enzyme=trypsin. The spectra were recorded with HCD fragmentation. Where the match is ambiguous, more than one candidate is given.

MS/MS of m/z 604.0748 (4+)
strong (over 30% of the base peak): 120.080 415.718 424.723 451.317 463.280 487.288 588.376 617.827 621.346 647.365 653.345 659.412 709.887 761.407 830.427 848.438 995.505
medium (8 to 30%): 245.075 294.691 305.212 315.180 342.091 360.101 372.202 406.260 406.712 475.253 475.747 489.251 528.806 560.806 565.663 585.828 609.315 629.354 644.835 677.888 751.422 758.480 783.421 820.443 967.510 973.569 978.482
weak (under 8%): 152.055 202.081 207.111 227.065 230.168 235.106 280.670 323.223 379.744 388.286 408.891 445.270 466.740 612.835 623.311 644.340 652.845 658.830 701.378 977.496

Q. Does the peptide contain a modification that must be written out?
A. Yes. The peptide carries the following: a TMTpro tag on the N-terminus, oxidation on M11 and a TMTpro tag on K18.

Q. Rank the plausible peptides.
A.
  (tmtpro)-TGPSNSFLANM(ox)GGTVAHK(tmtpro) (0.99)

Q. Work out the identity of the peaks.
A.
- 451.317: y1
- 588.376: y2
- 294.691: y2++
- 659.412: y3
- 758.480: y4
- 379.744: y4++
- 973.569: y7
- 487.288: y7++
- 560.806: y8++
- 617.827: y9++
- 653.345: y10++
- 709.887: y11++
- 783.421: y12++
- 406.260: b1
- 463.280: b2
- 647.365: b4
- 761.407: b5
- 848.438: b6
- 995.505: b7
- 528.806: y8-CH4SO++
- 585.828: y9-CH4SO++
- 609.315: y9-NH3++
- 621.346: y10-CH4SO++
- 644.340: y10-H2O++
- 644.835: y10-NH3++
- 677.888: y11-CH4SO++
- 701.378: y11-NH3++
- 751.422: y12-CH4SO++
- 445.270: b2-H2O
- 629.354: b4-H2O
- 830.427: b6-H2O
- 977.496: b7-H2O
- 978.482: b7-NH3
- 820.443: a6
- 967.510: a7
- 202.081: internal-SN
- 207.111: internal-SF-CO
- 235.106: internal-SF
- 120.080: immonium F
- 305.212: tag ion

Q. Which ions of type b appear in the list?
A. b1, b2, b4, b5, b6 and b7.

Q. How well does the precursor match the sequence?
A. The calculated value is m/z 604.0752, and the resulting error is -0.7 ppm.

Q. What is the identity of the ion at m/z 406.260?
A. At m/z 406.260: b1, corresponding to the first residue (T), charge 1+.